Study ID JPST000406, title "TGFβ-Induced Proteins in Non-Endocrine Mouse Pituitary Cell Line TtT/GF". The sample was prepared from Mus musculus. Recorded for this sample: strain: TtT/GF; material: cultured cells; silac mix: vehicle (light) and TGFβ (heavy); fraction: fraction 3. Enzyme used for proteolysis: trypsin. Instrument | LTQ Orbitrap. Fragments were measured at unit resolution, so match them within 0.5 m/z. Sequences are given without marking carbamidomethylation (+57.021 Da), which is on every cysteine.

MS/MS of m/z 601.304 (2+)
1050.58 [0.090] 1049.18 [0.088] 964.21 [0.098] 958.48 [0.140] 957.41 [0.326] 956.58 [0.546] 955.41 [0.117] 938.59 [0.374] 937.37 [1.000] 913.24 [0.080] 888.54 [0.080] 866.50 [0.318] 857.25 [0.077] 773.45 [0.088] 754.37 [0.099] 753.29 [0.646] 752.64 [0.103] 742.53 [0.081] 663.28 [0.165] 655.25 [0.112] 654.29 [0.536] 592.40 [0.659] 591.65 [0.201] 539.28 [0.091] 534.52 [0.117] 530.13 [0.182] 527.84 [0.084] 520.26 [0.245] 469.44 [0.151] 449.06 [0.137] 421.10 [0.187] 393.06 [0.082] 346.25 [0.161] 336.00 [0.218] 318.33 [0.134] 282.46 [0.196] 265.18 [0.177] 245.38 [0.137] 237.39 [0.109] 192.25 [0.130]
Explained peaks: 539.28 is y4 | 654.29 is y5 | 753.29 is y6 | 866.50 is y7 | 937.37 is y8 | 469.44 is y8^2 | 336.00 is b3 | 449.06 is b4 | 663.28 is b6 | 393.06 is y3-H2O | 530.13 is b5-H2O | 773.45 is b7-H2O | 421.10 is a4 | 265.18 is b2 or y2-NH3 | 520.26 is a5 or y9^2 | 592.40 is precursor-H2O^2 | 655.25 is y5 13C | 754.37 is y6 13C
Proposed sequence: YTALVDQEEK(+6) (near certain)
Calculated mass: 1200.5970 Da | Bond coverage: 5 of 9 | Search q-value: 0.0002 | Protein: ATP synthase peripheral stalk subunit d, mitochondrial (Atp5pd, Q9DCX2) | Protein positions: 86-95 | Species: Mus musculus | Precursor neutral mass: 1200.593 Da